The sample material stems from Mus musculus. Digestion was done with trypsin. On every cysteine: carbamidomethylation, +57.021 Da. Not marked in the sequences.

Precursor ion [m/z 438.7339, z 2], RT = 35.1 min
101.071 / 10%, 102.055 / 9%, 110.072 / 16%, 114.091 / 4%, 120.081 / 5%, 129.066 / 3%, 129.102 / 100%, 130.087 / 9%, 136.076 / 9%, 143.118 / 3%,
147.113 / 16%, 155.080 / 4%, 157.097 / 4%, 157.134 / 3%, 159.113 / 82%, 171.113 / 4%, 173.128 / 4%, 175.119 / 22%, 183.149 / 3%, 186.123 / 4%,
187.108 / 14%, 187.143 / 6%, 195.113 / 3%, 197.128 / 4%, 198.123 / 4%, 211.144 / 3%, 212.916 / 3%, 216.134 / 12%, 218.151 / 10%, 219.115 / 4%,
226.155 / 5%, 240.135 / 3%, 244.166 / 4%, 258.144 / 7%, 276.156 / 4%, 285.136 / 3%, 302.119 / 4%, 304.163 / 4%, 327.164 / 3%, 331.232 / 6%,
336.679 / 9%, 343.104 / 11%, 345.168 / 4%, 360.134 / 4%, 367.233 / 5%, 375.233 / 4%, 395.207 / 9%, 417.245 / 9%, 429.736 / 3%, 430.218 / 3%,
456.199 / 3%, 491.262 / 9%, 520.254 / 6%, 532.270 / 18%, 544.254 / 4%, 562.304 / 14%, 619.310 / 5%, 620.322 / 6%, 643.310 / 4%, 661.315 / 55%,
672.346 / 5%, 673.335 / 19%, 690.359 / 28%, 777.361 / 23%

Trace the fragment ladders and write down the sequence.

The uncharged mass of the precursor at m/z 438.7339 (2+) is 875.453 Da.

Start at 19.018 (water plus a proton) and follow the y series from the C-terminus:
y1 147.113: +128.095 = K
y2 218.151: +71.038 = A
y3 331.232: +113.081 = L/I
y4 491.262: +160.030 = C(+57.02)
y5 562.304: +71.042 = A
y6 690.359: +128.055 = Q
The gap from the last y ion to the whole peptide (MH+) is 186.10, which corresponds to perhaps S + V (order unknown)

Partial sequence: [186.10]QACLAK. Mass does not tell L from I, so L stands for either.

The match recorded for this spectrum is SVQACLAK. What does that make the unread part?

- SV: calculated 186.100, observed 186.10
The whole peptide comes to 875.453 Da, against 875.453 measured.

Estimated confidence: secure
Marked peaks:
- 129.10: y1-H2O
- 159.11: a2
- 690.36: y6
- 673.34: y6-NH3
- 147.11: y1
- 562.30: y5
- 187.11: b2
- 101.07: imm Q
- 218.15: y2
- 130.09: y1-NH3
- 491.26: y4
- 331.23: y3
- 360.13: int(QAC)
- 429.74: parent-H2O++
- 430.22: parent-NH3++